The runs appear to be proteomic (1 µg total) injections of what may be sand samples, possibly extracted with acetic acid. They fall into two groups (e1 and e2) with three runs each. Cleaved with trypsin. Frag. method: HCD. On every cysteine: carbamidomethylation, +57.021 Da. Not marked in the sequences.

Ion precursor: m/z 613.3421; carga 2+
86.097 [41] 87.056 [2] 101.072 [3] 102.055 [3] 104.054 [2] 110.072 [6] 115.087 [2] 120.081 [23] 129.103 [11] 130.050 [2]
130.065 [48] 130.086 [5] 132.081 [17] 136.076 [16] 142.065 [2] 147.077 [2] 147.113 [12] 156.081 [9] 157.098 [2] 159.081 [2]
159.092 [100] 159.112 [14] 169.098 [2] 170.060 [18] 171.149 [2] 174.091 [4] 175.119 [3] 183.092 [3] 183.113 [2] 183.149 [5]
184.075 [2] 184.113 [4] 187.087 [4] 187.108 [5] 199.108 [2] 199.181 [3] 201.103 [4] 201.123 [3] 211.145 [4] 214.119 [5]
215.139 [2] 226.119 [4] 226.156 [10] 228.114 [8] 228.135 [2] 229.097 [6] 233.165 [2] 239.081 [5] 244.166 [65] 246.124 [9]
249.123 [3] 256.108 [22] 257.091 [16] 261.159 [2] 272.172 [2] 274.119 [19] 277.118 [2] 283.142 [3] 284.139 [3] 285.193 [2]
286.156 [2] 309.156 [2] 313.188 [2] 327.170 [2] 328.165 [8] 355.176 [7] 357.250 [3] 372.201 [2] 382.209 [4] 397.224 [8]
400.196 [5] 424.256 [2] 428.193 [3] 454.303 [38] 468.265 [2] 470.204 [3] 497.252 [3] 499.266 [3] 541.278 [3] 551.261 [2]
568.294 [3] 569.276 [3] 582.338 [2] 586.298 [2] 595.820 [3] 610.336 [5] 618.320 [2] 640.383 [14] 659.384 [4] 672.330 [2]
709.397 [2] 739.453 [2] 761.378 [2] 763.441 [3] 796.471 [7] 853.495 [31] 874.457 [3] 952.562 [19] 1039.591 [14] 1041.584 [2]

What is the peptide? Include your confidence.
WSVGGVWPLPK - 99%

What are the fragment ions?
immonium L/I = 86.097; y1-H2O = 129.103; y1-NH3 = 130.086; y1 = 147.113; internal-VG = 157.098; immonium W = 159.092; internal-SV-CO = 159.112; internal-SV-H2O = 169.098; internal-PL-CO = 183.149; internal-SV = 187.108; internal-PL = 211.145; internal-VGG = 214.119; y2-H2O = 226.156; y2 = 244.166; a2 = 246.124; b2-H2O = 256.108; b2 = 274.119; internal-WP = 284.139; internal-VW = 286.156; internal-VGGV = 313.188; b3-H2O = 355.176; y3 = 357.250; internal-WPL = 397.224; internal-GGVW = 400.196; y4 = 454.303; b6-H2O = 568.294; b6 = 586.298; y5 = 640.383; y6 = 739.453; y7 = 796.471; y8 = 853.495; y9 = 952.562; y10 = 1039.591

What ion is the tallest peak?
For m/z 159.092, the assignment is immonium W: the immonium ion of tryptophan.

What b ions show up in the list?
b2 and b6.

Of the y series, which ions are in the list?
y1, y2, y3, y4, y5, y6, y7, y8, y9 and y10.

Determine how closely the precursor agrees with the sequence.
The error is +3.4 ppm, given a calculated m/z of 613.3400.